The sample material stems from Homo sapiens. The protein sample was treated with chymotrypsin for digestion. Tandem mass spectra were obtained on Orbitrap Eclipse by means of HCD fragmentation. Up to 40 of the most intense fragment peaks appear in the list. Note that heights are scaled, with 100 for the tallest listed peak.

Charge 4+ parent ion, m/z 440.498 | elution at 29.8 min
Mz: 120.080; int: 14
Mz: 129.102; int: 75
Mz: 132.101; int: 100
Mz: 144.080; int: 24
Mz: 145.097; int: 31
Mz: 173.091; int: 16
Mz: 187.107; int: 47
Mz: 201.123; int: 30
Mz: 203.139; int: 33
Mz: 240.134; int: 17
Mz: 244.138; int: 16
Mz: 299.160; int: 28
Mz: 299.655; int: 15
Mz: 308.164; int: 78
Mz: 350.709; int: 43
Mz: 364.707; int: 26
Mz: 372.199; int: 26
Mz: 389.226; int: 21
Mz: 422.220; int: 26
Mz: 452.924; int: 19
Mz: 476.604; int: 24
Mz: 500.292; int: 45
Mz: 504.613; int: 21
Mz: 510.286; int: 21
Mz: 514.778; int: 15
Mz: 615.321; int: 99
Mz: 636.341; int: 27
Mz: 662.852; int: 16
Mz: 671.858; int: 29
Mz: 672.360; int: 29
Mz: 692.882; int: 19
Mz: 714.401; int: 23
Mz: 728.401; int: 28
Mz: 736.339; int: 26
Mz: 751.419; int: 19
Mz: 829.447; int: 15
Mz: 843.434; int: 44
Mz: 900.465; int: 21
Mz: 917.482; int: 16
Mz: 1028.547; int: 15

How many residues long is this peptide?
16 residues long.

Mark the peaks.
132.10: y1 +L, 203.14: y2 +A, 244.14: b2 +RS, 372.20: b3 +Q, 500.29: b4 +K, 615.32: b5 +D, 308.16: b5^2, 728.40: b6 +I, 364.71: b6^2, 843.43: b7 +D, 422.22: b7^2, 900.47: b8 +G, 1028.55: b9 +K, 514.78: b9^2, 636.34: b11^2 +KD, 692.88: b12^2 +I, 714.40: y7-17, 299.16: b5-18^2, 299.66: b5-17^2, 145.10: TA-28 internal, 173.09: TA internal

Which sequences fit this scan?
RSQKDIDGKKDITAAL - 99%

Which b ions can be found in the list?
b2, b3, b4, b5, b6, b7, b8, b9, b11 and b12.

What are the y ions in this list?
y1 and y2.

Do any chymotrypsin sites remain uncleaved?
No missed cleavages.